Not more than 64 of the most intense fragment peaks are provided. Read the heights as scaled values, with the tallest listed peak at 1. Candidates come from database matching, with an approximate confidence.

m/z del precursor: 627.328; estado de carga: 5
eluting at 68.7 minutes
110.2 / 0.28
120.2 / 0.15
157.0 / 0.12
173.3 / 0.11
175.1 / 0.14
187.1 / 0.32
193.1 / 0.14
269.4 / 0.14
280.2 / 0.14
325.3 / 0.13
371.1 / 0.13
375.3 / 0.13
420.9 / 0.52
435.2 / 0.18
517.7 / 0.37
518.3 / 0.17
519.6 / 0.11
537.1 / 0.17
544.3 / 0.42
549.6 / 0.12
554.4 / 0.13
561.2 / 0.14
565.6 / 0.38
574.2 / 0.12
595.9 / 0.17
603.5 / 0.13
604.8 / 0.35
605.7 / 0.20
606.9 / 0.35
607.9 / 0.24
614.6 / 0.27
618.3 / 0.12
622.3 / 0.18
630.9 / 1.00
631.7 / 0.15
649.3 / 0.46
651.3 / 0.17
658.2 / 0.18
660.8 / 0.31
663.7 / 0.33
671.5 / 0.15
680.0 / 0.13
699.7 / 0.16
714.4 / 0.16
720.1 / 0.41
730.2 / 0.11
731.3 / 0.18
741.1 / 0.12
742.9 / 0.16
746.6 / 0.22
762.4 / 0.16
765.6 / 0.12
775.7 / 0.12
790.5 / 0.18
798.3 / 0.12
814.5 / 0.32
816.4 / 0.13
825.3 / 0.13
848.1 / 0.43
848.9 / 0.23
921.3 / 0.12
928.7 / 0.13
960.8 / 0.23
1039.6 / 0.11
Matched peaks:
630.9 y11++
848.1 y15++
720.1 b12++
565.6 y15+++
606.9 b10++
663.7 b11++
187.1 a2
814.5 y7
110.2 imm H
960.8 b8 or y17++
658.2 y6
714.4 b6
742.9 y13++
120.2 imm F
175.1 y1
561.2 y5
825.3 b14++
375.3 y3
371.1 b3
549.6 b9++
Shortlist:
1. DVRPVFFVHDLIPISHPEYGRPGEAER - very high, 99%
Modifications: none
Elemental formula: C143H214N40O40
Theoretical neutral mass: 3131.5941 Da
Bond coverage: 13 of 26
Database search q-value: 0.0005
Residues the ladder does not order: D1-R3, P4-F6, F7-H9, P13-I14, S15-H16, P17-G20, G23-E24, A25-E26

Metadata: Material from Methylorubrum extorquens PA1 was analysed. The sample: strain: PA1; material: bacterial cells. Digestion: trypsin. The instrument in this experiment was Orbitrap Fusion; ions were fragmented by HCD. Low-resolution MS/MS; allow 0.5 m/z on fragment masses.